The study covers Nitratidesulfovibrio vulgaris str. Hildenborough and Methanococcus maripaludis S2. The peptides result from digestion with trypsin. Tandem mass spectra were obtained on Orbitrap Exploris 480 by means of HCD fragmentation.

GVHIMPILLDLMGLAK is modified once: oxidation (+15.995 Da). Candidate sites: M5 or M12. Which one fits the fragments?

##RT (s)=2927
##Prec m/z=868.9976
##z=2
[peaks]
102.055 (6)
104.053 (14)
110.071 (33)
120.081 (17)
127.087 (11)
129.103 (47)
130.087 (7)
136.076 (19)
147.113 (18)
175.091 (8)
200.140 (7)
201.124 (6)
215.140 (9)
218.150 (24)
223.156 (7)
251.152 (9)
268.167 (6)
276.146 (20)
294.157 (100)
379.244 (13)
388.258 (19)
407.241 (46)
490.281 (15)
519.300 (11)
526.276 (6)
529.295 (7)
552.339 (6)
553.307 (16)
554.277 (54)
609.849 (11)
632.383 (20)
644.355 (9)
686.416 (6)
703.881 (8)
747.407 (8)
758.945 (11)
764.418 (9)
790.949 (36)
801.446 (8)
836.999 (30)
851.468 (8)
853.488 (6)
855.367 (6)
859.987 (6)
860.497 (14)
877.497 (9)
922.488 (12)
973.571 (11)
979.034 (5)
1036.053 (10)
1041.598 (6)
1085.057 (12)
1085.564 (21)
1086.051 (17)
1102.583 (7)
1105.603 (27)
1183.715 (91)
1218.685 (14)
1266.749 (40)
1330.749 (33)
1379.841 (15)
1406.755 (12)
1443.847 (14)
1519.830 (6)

The ion evidence from b5 at 554.277, b10 at 1105.603 and y11 at 1183.715 matches a modified M5 and not a modification on M12. The modification is assigned to M5: GVHIM(+15.99)PILLDLMGLAK.

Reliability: 0.99
Fragment assignments: y1 at 147.113, y2 at 218.150, y4 at 388.258, y5 at 519.300, y6 at 632.383, y7 at 747.407, y8 at 860.497, y9 at 973.571, y11 at 1183.715, y12 at 1330.749, y13 at 1443.847, y14(2+) at 790.949, b3 at 294.157, b4 at 407.241, b5 at 554.277, b7 at 764.418, b8 at 877.497, b10 at 1105.603, b10(2+) at 553.307, b11 at 1218.685, b11(2+) at 609.849, b13 at 1406.755, b13(2+) at 703.881, b14 at 1519.830, y1-NH3 at 130.087, y2-H2O at 200.140, y2-NH3 at 201.124, y12-CH4SO at 1266.749, y13-CH4SO at 1379.841, b3-H2O at 276.146, b5-CH4SO at 490.281, a2 at 129.103, a4 at 379.244, prec-CH4SO(2+) at 836.999, prec-H2O(2+) at 859.987, int(HI-CO) at 223.156, int(HI) at 251.152, int(PILLD) at 552.339, imm(M) at 104.053, imm(H) at 110.071